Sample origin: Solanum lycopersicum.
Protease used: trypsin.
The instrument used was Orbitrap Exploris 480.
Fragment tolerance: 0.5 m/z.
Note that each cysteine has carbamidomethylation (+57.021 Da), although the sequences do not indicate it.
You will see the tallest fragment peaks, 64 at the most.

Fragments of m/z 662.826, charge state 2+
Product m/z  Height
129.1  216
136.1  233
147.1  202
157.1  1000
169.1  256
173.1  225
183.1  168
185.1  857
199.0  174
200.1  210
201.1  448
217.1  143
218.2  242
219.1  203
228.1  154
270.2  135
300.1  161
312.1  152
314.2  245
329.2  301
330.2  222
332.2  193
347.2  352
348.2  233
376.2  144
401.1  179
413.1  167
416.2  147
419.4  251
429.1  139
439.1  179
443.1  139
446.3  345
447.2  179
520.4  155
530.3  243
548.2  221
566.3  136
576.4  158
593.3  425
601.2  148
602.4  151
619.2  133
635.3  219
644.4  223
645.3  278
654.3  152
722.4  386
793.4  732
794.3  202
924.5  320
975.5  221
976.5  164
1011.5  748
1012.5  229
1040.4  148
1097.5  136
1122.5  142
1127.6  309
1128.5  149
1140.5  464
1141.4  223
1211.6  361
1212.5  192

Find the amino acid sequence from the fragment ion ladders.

The 2+ precursor ion, m/z 662.826, has neutral mass 1323.637 Da.

y series (read from the C-terminus; start 19.018, water plus a proton):
y1 147.1: +128.1 = K/Q
y2 218.2: +71.1 = A
y3 347.2: +129.0 = E
y4 446.3: +99.1 = V
y5 593.3: +147.0 = F
y6 722.4: +129.1 = E
y7 793.4: +71.0 = A
y8 924.5: +131.1 = M
y9 1011.5: +87.0 = S
y10 1140.5: +129.0 = E
y11 1211.6: +71.1 = A
Going from the last y ion to the whole peptide (MH+): 113.0 = L/I

We read the b series from the N-terminus, starting from a proton (1.007):
b2 185.1: +184.1 = a gap consistent with A + L/I, or P + S
b3 314.2: +129.1 = E
b4 401.1: +86.9 = S

The match is LAESMAEFVEAK (calculated mass 1323.638 Da). Note that the steps do not separate L from I or K from Q.

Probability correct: 99%
Annotated peaks: y(1)+ 147.1, y(2)+ 218.2, y(3)+ 347.2, y(4)+ 446.3, y(5)+ 593.3, y(6)+ 722.4, y(7)+ 793.4, y(8)+ 924.5, y(9)+ 1011.5, y(10)+ 1140.5, y(11)+ 1211.6, b(2)+ 185.1, b(3)+ 314.2, b(4)+ 401.1, y(1)-H2O+ 129.1, y(2)-H2O+ 200.1, y(2)-NH3+ 201.1, y(3)-H2O+ 329.2, y(10)-H2O+ 1122.5, a(2)+ 157.1, y(7)+ isotope 794.3, y(9)+ isotope 1012.5, y(10)+ isotope 1141.4, y(11)+ isotope 1212.5